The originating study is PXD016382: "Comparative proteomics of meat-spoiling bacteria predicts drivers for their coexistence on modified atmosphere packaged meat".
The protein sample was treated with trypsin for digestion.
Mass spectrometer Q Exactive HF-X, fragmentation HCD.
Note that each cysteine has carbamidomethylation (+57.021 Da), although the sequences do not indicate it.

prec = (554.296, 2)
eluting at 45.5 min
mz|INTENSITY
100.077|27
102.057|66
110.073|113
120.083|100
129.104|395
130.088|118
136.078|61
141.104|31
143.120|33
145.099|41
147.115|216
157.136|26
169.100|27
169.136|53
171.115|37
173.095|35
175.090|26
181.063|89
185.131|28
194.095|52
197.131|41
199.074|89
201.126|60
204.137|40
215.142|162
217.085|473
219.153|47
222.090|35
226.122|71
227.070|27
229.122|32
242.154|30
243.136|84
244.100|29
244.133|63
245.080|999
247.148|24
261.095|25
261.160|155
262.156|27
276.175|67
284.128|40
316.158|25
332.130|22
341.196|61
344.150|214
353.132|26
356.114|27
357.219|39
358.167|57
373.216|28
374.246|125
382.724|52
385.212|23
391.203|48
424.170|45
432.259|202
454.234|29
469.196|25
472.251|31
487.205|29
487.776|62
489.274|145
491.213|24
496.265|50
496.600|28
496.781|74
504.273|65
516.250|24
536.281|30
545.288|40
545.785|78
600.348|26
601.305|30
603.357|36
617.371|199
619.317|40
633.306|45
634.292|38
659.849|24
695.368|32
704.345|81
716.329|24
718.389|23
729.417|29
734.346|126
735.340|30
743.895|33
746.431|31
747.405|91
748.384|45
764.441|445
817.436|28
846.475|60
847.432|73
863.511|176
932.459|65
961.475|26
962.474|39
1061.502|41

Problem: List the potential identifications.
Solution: DEVFKDINK (prob. 0.99)

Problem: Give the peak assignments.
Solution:
147.115,y1
261.160,y2
374.246,y3
489.274,y4
617.371,y5
764.441,y6
382.724,y6^2
863.511,y7
432.259,y7^2
496.781,y8^2
245.080,b2
344.150,b3
619.317,b5
734.346,b6
847.432,b7
961.475,b8
129.104,y1-H2O
130.088,y1-NH3
244.133,y2-NH3
357.219,y3-NH3
472.251,y4-NH3
600.348,y5-NH3
746.431,y6-H2O
487.776,y8-H2O^2
227.070,b2-H2O
601.305,b5-H2O
716.329,b6-H2O
217.085,a2
316.158,a3
545.288,parent-H2O^2
545.785,parent-NH3^2
201.126,int EV-CO
219.153,int VF-CO
229.122,int EV
247.148,int VF
276.175,int FK
391.203,int FKD
102.057,E immonium
120.083,F immonium

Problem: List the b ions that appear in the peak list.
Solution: b2, b3, b5, b6, b7 and b8.

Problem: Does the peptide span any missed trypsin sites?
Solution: The number of missed sites is 1: after K5.